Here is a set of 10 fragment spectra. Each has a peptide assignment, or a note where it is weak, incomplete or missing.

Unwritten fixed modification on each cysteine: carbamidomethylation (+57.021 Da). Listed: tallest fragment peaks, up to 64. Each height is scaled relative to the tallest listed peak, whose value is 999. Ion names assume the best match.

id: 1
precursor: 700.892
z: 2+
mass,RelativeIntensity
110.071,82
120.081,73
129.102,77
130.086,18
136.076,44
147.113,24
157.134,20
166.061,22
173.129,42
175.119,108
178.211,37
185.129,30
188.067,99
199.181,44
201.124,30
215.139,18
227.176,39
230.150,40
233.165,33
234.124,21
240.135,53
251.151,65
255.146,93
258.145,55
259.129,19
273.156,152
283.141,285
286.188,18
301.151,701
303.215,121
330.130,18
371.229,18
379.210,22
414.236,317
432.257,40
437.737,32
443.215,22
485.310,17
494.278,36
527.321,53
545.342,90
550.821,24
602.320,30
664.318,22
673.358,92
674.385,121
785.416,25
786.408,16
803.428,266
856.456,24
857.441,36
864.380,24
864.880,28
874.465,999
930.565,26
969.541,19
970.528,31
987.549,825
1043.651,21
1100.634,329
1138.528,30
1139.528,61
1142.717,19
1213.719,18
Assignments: y1 = 175.12 | y2 = 303.22 | y3 = 432.26 | y4 = 545.34 | y5 = 674.39 | y6 = 803.43 | y7 = 874.47 | y7²⁺ = 437.74 | y8 = 987.55 | y8²⁺ = 494.28 | y9 = 1100.63 | y9²⁺ = 550.82 | y10 = 1213.72 | y2-NH3 = 286.19 | y6-H2O = 785.42 | y6-NH3 = 786.41 | y7-H2O = 856.46 | y7-NH3 = 857.44 | y8-H2O = 969.54 | y8-NH3 = 970.53 | internal-IA-CO = 157.13 | internal-SL-CO = 173.13 | internal-IA = 185.13 | internal-LL-CO = 199.18 | internal-SL = 201.12 | internal-LL = 227.18 | internal-EK-CO = 230.15 | internal-EK-H2O = 240.14 | internal-EK = 258.15 | internal-AEE = 330.13 | internal-IEK = 371.23 | internal-IAEE = 443.22
Candidate: [+42.0106]-GSLLIAEEIEKR with an M+1 precursor (90%)
Matched intensity: 58%; Observed mass: 1399.769 Da (M+1 peak)

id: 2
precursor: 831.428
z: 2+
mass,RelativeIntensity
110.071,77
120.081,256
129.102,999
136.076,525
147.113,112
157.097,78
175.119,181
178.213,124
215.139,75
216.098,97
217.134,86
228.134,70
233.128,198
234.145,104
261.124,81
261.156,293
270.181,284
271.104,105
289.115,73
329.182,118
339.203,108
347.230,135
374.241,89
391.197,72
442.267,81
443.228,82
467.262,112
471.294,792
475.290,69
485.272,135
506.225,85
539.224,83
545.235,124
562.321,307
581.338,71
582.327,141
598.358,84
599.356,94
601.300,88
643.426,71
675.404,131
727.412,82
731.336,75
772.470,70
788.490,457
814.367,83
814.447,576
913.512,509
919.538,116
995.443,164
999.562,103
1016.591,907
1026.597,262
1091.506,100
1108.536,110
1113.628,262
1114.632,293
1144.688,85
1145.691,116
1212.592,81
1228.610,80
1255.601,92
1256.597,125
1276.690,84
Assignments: y1 = 147.11 | y3 = 261.16 | y4 = 374.24 | y5 = 471.29 | y6 = 599.36 | y7 = 727.41 | y8 = 814.45 | y9 = 913.51 | y10 = 1026.60 | y11 = 1113.63 | y12 = 1276.69 | y1-H2O = 129.10 | y6-NH3 = 582.33 | internal-LGG = 228.13 | internal-QPL = 339.20 | internal-VSQQ = 443.23 | internal-QQPL = 467.26 | immonium Y = 136.08 | y11 iso1 = 1114.63
Candidate: [+42.0106]-STGPYSLVSQQPLGGK with an M+1 precursor (90%)
Matched intensity: 47%; Observed mass: 1660.841 Da (M+1 peak)

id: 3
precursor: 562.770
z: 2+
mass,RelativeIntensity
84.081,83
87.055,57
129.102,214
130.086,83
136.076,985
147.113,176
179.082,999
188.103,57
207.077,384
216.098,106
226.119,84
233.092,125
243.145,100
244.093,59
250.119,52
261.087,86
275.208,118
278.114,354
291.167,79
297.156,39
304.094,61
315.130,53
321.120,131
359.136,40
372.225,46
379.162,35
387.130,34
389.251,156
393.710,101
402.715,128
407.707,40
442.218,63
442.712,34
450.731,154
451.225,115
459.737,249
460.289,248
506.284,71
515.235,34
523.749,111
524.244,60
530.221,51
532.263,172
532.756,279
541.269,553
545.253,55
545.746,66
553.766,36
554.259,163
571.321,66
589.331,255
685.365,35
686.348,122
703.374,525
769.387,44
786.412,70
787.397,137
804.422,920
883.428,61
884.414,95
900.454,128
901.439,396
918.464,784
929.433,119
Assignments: y1 = 147.11 | y2 = 275.21 | y3 = 389.25 | y4 = 460.29 | y5 = 589.33 | y6 = 703.37 | y7 = 804.42 | y7²⁺ = 402.72 | y8 = 918.46 | y8²⁺ = 459.74 | y1-H2O = 129.10 | y1-NH3 = 130.09 | y3-NH3 = 372.23 | y5-H2O = 571.32 | y6-H2O = 685.37 | y6-NH3 = 686.35 | y7-H2O = 786.41 | y7-NH3 = 787.40 | y7-H2O²⁺ = 393.71 | y8-H2O = 900.45 | y8-NH3 = 901.44 | y8-H2O²⁺ = 450.73 | y8-NH3²⁺ = 451.23 | parent-NH3²⁺ = 553.77 | internal-NT-CO = 188.10 | internal-NT = 216.10 | internal-NK = 243.15 | internal-NE = 244.09 | internal-NEA = 315.13 | immonium K-NH3 = 84.08 | immonium N = 87.06 | immonium Y = 136.08 | parent-NH3²⁺ iso1 = 554.26
Candidate: [+42.0106]-YNTNEANKK with an M+1 precursor (90%)
Matched intensity: 61%; Observed mass: 1123.525 Da (M+1 peak)

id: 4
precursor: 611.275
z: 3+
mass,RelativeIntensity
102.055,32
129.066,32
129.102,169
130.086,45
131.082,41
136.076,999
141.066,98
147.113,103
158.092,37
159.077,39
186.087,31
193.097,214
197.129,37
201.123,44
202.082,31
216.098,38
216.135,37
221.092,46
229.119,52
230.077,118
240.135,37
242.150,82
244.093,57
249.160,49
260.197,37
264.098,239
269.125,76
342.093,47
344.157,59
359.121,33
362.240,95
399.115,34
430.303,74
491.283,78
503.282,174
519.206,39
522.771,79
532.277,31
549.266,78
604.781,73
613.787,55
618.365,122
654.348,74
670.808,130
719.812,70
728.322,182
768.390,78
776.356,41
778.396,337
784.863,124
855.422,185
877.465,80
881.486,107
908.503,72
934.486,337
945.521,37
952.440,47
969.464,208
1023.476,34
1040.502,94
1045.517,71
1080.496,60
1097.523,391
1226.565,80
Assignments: y1 = 147.11 | y3 = 362.24 | y4 = 491.28 | y5 = 654.35 | y6 = 768.39 | y7 = 855.42 | y8 = 969.46 | y9 = 1040.50 | y10 = 1097.52 | y10²⁺ = 549.27 | y11 = 1226.57 | y11²⁺ = 613.79 | y12²⁺ = 670.81 | y13²⁺ = 728.32 | y14²⁺ = 784.86 | y1-H2O = 129.10 | y1-NH3 = 130.09 | y8-NH3 = 952.44 | y9-NH3 = 1023.48 | y10-NH3 = 1080.50 | y11-H2O²⁺ = 604.78 | y13-NH3²⁺ = 719.81 | y14-NH3²⁺ = 776.36 | internal-GA = 129.07 | internal-AN-CO = 158.09 | internal-AN = 186.09 | internal-LD-CO = 201.12 | internal-NS = 202.08 | internal-NE-CO = 216.10 | internal-SK = 216.14 | internal-LD = 229.12 | internal-DN = 230.08 | internal-NE = 244.09 | internal-DNE = 359.12 | immonium E = 102.06 | immonium Y = 136.08
Candidate: [+42.0106]-GYLDNEGANSNYESKK with an M+1 precursor (99%)
Matched intensity: 60%; Observed mass: 1830.803 Da (M+1 peak)

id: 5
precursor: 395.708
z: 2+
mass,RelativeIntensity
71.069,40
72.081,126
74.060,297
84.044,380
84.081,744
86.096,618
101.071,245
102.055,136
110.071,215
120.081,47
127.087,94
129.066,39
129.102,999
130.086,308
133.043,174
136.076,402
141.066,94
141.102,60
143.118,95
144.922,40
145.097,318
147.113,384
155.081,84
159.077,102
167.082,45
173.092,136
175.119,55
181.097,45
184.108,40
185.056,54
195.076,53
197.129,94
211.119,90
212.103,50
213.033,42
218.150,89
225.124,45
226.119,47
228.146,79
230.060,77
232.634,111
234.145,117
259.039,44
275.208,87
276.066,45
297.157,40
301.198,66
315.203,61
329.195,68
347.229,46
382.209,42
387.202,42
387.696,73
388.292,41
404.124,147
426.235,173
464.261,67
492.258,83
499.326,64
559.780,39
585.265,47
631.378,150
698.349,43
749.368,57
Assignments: no ion series assigned
Candidate: unidentified
Observed mass: 789.401 Da

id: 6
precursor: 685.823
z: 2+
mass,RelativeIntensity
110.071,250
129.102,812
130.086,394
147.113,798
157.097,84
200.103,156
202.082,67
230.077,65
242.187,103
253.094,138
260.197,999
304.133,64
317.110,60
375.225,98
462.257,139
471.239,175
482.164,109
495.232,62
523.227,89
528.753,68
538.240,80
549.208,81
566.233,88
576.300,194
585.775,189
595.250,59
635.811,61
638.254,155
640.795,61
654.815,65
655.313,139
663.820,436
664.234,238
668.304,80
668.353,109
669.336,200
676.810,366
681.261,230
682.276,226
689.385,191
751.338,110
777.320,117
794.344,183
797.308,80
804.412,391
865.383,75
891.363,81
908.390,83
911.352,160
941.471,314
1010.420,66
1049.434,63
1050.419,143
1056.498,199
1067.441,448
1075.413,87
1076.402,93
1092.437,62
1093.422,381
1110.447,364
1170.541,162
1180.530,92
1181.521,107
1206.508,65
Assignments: no ion series assigned
Candidate: unassigned
Observed mass: 1369.631 Da

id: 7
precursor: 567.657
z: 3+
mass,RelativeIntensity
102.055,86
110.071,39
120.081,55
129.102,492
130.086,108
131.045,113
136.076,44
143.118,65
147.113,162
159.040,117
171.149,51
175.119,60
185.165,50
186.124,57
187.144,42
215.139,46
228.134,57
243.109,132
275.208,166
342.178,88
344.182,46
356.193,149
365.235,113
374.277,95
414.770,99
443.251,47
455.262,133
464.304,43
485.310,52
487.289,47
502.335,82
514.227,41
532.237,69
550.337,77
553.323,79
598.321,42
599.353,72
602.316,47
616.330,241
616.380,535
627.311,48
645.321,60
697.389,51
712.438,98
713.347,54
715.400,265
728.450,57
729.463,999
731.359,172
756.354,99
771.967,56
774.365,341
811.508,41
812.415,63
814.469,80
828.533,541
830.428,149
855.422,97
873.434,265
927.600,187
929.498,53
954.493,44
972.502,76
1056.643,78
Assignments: y1 = 147.11 | y2 = 275.21 | y3 = 374.28 | y4 = 502.34 | y5 = 616.38 | y6 = 729.46 | y6²⁺ = 365.24 | y7 = 828.53 | y7²⁺ = 414.77 | y8 = 927.60 | y8²⁺ = 464.30 | y9 = 1056.64 | y13²⁺ = 728.45 | y14²⁺ = 771.97 | y1-H2O = 129.10 | y1-NH3 = 130.09 | y4-NH3 = 485.31 | y5-NH3 = 599.35 | y6-NH3 = 712.44 | y7-NH3 = 811.51 | internal-GK = 186.12 | internal-TL-CO = 187.14 | internal-TL = 215.14 | internal-LN = 228.13 | internal-NQ = 243.11 | internal-NQV = 342.18 | internal-TLE = 344.18 | internal-LNQ = 356.19 | internal-TLEV = 443.25 | internal-VLNQ = 455.26 | immonium E = 102.06
Candidate: [+42.0106]-DSGKTLEVVLNQVKK with an M+1 precursor (99%)
Matched intensity: 61%; Observed mass: 1699.949 Da (M+1 peak)

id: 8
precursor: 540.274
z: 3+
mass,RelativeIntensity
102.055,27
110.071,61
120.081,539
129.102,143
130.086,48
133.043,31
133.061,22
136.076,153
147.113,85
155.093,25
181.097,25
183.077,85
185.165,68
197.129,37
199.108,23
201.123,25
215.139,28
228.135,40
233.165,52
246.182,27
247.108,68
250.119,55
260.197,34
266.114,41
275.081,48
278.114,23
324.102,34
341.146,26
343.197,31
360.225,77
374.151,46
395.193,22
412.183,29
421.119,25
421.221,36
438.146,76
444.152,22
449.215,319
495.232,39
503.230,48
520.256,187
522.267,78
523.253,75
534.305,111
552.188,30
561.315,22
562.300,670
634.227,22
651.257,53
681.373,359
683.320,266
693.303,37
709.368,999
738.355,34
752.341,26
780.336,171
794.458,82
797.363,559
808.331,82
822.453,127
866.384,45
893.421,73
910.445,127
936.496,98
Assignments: y1 = 147.11 | y2 = 246.18 | y3 = 360.23 | y4 = 520.26 | y5 = 683.32 | y6 = 797.36 | y7 = 910.45 | b3 = 449.22 | b4 = 562.30 | b5 = 709.37 | b6 = 822.45 | b7 = 936.50 | y1-H2O = 129.10 | y1-NH3 = 130.09 | y3-NH3 = 343.20 | y4-NH3 = 503.23 | y6-NH3 = 780.34 | y7-NH3 = 893.42 | a3 = 421.22 | a4 = 534.31 | a5 = 681.37 | a6 = 794.46 | internal-IN = 228.14 | internal-NY-CO = 250.12 | internal-CN = 275.08 | internal-NY = 278.11 | internal-YC = 324.10 | internal-CNV = 374.15 | internal-NYC = 438.15 | internal-NYCN = 552.19 | immonium E = 102.06 | immonium F = 120.08 | immonium C(cam) = 133.04 | immonium Y = 136.08
Candidate: RYEIFINYCNVK (99%)
Matched intensity: 82%; Observed mass: 1617.800 Da

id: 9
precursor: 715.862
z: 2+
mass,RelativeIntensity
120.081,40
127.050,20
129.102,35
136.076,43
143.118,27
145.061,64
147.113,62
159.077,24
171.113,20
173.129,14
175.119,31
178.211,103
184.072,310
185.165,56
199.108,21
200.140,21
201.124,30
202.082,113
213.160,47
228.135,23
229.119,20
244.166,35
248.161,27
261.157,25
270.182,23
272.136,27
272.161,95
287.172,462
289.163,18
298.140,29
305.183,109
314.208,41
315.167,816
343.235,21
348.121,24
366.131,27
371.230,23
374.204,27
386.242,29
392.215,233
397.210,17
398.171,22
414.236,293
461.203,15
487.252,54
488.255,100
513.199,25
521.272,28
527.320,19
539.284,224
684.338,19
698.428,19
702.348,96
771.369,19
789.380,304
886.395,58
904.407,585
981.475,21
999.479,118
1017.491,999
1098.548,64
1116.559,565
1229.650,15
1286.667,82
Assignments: y1 = 147.11 | y2 = 248.16 | y3 = 305.18 | y4 = 392.22 | y5 = 539.28 | y6 = 702.35 | y7 = 789.38 | y8 = 904.41 | y9 = 1017.49 | y10 = 1116.56 | y11 = 1229.65 | y12 = 1286.67 | y1-H2O = 129.10 | y3-H2O = 287.17 | y4-H2O = 374.20 | y5-H2O = 521.27 | y6-H2O = 684.34 | y7-H2O = 771.37 | y8-H2O = 886.40 | y9-H2O = 999.48 | y10-H2O = 1098.55 | internal-SG-H2O = 127.05 | internal-GL-CO = 143.12 | internal-SG = 145.06 | internal-GT = 159.08 | internal-GL = 171.11 | internal-LV-CO = 185.17 | internal-LD-CO = 201.12 | internal-LV = 213.16 | internal-LD = 229.12 | internal-GLV = 270.18 | internal-DSY-H2O = 348.12 | internal-DSY = 366.13 | internal-SYF = 398.17 | internal-DSYF = 513.20 | immonium F = 120.08 | immonium Y = 136.08
Candidate: [+42.0106]-TGLVLDSYFSGTK with an M+1 precursor (99%)
Matched intensity: 67%; Observed mass: 1429.709 Da (M+1 peak)

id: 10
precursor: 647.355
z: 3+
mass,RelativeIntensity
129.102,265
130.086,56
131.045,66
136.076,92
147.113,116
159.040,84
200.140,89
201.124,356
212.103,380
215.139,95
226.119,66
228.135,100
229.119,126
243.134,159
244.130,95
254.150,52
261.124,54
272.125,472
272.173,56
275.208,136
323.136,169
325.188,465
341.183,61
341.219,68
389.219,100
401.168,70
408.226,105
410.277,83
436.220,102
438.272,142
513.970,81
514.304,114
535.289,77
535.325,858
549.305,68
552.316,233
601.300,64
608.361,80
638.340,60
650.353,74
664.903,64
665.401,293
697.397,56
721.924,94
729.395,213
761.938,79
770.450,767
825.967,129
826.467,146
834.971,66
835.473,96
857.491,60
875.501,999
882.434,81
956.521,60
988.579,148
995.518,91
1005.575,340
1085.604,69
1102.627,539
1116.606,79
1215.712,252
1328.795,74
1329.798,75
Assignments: y1 = 147.11 | y2 = 275.21 | y3 = 438.27 | y4 = 535.33 | y5 = 650.35 | y7 = 875.50 | y8 = 988.58 | y9 = 1102.63 | y10 = 1215.71 | y10²⁺ = 608.36 | y11 = 1328.80 | y11²⁺ = 664.90 | y12²⁺ = 721.92 | y13²⁺ = 770.45 | y13³⁺ = 513.97 | y14²⁺ = 834.97 | y1-H2O = 129.10 | y1-NH3 = 130.09 | y7-H2O = 857.49 | y9-NH3 = 1085.60 | y13-NH3²⁺ = 761.94 | y14-H2O²⁺ = 825.97 | a2 = 243.13 | internal-NL-CO = 200.14 | internal-PN = 212.10 | internal-NL = 228.14 | internal-KD = 244.13 | internal-PY = 261.12 | internal-PNL = 325.19 | internal-PKD = 341.18 | internal-NLI = 341.22 | internal-PYK = 389.22 | internal-PNLIN = 552.32 | internal-PKDPY = 601.30 | internal-PNLINI = 665.40 | internal-PKDPYK = 729.40 | immonium Y = 136.08 | y13³⁺ iso1 = 514.30 | y14-H2O²⁺ iso1 = 826.47 | y14²⁺ iso1 = 835.47 | y11 iso1 = 1329.80
Candidate: [+42.0106]-DIEPNLINIPKDPYKK with an M+1 precursor (99%)
Matched intensity: 74%; Observed mass: 1939.043 Da (M+1 peak)

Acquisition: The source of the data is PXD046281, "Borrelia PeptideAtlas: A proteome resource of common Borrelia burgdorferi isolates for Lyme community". Sample: Borreliella burgdorferi.